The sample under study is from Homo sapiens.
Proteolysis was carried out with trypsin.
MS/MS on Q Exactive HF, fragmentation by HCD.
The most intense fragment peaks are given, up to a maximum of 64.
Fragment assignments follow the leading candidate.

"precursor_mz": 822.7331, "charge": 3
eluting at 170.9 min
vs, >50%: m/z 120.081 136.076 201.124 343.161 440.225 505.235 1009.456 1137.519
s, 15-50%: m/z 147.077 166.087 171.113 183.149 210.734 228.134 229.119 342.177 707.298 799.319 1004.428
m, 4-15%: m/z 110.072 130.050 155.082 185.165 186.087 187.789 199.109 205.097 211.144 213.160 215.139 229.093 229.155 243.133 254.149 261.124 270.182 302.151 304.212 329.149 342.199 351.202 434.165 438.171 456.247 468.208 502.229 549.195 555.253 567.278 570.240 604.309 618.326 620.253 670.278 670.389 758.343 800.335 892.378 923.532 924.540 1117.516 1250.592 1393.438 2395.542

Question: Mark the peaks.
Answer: 440.23 y5, 555.25 y6 +D, 670.28 y7 +D, 799.32 y8 +E, 1009.46 y10 +PL, 505.24 y10^2, 1137.52 y12 +GA, 1250.59 y13 +I, 229.12 b2 +DL, 343.16 b3 +N, 456.25 b4 +L, 1004.43 b9, 1117.52 b10 +I, 171.11 y2-H2O, 228.13 y3-H2O, 758.34 b7-NH3, 201.12 a2, 183.15 internal-PL-CO, 185.17 internal-IV-CO, 186.09 internal-GGA, 205.10 internal-GF, 211.14 internal-PL, 213.16 internal-IV, 215.14 internal-LE-CO, 243.13 internal-LE, 270.18 internal-VIG, 434.17 internal-DGFN, 570.24 internal-PLEDD, 707.30 internal-PLEDDH, 110.07 Imm-H, 120.08 Imm-F

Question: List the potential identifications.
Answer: DLNLDGFNDIVIGAPLEDDHGGAV
P(correct): 0.99

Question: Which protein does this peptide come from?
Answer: Integrin alpha-1 (ITGA1, P56199), residues 580 to 603.

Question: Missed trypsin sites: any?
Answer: No site was missed.

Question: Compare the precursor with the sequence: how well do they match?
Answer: Error +2.6 ppm vs. calculated m/z 822.7310.

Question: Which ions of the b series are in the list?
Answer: b2, b3, b4, b9 and b10.